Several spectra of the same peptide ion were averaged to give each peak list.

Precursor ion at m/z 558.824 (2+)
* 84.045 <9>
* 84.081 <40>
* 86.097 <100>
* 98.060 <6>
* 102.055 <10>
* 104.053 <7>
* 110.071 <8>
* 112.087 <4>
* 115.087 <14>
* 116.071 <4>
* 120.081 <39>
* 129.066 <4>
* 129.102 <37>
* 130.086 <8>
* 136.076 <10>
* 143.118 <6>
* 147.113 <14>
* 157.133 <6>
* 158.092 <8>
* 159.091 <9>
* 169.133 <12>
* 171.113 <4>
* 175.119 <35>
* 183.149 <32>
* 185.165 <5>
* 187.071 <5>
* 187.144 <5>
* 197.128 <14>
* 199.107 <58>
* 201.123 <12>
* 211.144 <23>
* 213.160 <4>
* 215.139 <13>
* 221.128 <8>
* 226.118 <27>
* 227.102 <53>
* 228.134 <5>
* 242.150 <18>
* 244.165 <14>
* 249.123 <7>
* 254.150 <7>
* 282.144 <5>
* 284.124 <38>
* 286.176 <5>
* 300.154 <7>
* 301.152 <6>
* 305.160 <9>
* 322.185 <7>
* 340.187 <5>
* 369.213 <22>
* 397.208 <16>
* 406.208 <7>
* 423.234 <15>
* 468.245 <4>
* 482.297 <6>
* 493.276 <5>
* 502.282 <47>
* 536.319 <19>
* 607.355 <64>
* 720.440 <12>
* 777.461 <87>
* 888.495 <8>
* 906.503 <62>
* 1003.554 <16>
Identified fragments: 175.119 y_1 +R; 322.185 y_2 +F; 423.234 y_3 +T; 536.319 y_4 +L; 607.355 y_5 +A; 720.440 y_6 +I; 777.461 y_7 +G; 906.503 y_8 +E; 1003.554 y_9 +P; 502.282 y_9^2; 211.144 b_2 +LP; 340.187 b_3 +E; 397.208 b_4 +G; 158.092 y_1-17; 305.160 y_2-17; 406.208 y_3-17; 888.495 y_8-18; 493.276 y_9-18^2; 183.149 a_2; 369.213 a_4; 143.118 GI-28 internal; 171.113 GI internal; 187.071 EG internal; 187.144 LT-28 internal; 197.128 LT-18 internal; 199.107 PE-28 internal; 215.139 LT internal; 221.128 TF-28 internal; 227.102 PE internal; 242.150 GIA internal; 249.123 TF internal; 282.144 EGI-18 internal; 284.124 PEG internal; 286.176 ALT internal; 300.154 EGI internal; 468.245 PEGIA internal; 84.045 imm E-18; 86.097 imm L/I; 102.055 imm E; 112.087 imm R-17; 120.081 imm F
Best hit: LPEGIALTFR
Reliability: very strong, 99%
PTMs: none | Molecular formula: C52H85N13O14 | Theoretical neutral mass: 1115.6339 Da | Explained intensity: 77% | Backbone bonds with an ion: 9 of 9 | Order not fixed by the main ion series: none

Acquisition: The biological source of the sample is Escherichia coli. For these spectra the fragmentation method was HCD.